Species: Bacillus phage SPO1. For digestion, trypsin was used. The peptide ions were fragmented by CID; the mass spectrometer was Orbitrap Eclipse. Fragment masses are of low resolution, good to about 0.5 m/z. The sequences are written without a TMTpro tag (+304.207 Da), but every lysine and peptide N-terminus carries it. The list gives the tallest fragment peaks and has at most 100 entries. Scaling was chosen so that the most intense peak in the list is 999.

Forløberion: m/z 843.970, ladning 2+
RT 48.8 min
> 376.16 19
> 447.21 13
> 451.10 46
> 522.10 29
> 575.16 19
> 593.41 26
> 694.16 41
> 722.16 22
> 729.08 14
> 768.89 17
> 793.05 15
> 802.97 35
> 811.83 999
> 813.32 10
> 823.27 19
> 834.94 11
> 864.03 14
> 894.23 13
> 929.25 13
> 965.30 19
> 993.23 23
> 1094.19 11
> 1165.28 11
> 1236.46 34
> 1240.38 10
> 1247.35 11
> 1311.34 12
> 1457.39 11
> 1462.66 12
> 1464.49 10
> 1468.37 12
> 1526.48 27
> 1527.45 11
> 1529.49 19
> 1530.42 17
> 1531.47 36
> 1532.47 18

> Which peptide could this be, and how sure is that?
AAQM[Oxidation]AAETAAK (confident)

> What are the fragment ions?
451.10 y1
522.10 y2
593.41 y3
722.16 b4
993.23 b7
1236.46 b10